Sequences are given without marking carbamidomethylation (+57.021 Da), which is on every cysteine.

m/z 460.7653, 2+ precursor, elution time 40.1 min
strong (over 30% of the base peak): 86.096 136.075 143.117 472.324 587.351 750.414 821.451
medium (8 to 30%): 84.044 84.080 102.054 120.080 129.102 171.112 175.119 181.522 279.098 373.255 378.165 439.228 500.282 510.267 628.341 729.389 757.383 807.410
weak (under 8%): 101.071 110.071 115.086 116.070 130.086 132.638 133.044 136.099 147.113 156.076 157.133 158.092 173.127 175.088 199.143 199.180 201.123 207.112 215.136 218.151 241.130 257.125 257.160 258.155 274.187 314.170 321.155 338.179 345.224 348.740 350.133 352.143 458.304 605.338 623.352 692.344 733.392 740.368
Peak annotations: 175.12 y_1, 274.19 y_2, 373.26 y_3, 472.32 y_4, 587.35 y_5, 750.41 y_6, 821.45 y_7, 171.11 b_2, 158.09 y_1-NH3, 257.16 y_2-NH3, 733.39 y_6-NH3, 143.12 a_2, 199.14 int(VV), 279.10 int(YD), 314.17 int(DVV), 350.13 int(AYD), 378.17 int(YDV), 136.08 imm. Y
Peptide: VAYDVVVR
Confidence: almost certain, 99%
Mods: none | Monoisotopic mass: 919.5127 Da | Error: +3.6 ppm | Intensity explained: 57% | Bonds covered: 7 of 7 | Stretches of unproven order: none

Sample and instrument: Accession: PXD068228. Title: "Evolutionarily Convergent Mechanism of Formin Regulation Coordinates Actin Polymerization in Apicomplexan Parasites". Taxonomy: Toxoplasma gondii ME49. Bead-bound proteins boiled in reducing buffer, partly separated on 12% Bis-Tris gel, Coomassie-stained, excised, reduced, alkylated, trypsin-digested in gel; 2 h C18 nanoLC on Orbitrap Eclipse, data-dependent HCD MS2. The enzyme used for digestion was trypsin. For these measurements the instrument was Orbitrap Eclipse.